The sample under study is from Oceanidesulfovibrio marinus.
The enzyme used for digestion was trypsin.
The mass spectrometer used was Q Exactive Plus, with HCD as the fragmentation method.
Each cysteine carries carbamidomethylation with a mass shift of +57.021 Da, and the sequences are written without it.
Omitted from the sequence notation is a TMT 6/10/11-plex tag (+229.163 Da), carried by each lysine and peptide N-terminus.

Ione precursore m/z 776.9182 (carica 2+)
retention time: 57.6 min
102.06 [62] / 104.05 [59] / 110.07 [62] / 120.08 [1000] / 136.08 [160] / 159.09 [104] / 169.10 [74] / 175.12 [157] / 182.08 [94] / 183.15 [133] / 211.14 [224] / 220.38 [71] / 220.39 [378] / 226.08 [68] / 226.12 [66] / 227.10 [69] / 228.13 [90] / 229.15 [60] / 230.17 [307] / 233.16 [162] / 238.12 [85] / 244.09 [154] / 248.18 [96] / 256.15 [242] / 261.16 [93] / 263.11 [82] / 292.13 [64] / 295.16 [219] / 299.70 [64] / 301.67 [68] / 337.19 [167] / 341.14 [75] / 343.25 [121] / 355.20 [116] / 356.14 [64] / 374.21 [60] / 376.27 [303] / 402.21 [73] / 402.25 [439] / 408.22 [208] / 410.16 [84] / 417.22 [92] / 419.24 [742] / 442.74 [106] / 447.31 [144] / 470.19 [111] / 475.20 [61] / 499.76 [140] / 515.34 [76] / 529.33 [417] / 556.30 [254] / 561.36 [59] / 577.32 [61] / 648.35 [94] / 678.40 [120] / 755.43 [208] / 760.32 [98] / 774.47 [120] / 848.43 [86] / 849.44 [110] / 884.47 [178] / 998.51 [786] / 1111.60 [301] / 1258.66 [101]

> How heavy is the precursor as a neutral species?
1551.822 Da, obtained as 2 × (m/z − 1.00728).

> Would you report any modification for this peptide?
Nope.

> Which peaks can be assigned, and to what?
182.08  y1 +Y
295.16  y2 +I
343.25  b1 +L
529.33  b2 +W
755.43  b4 +PE
884.47  b5 +E
998.51  b6 +N
1111.60  b7 +L
1258.66  b8 +F
356.14  internal PEE
470.19  internal PEEN
102.06  imm. E
120.08  imm. F
136.08  imm. Y
159.09  imm. W
230.17  whole tag

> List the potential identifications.
LWPEENLFIY
Certainty: very strong

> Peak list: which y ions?
y1 and y2.

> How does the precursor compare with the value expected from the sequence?
By calculation the m/z is 776.9161, which means an error of +2.7 ppm.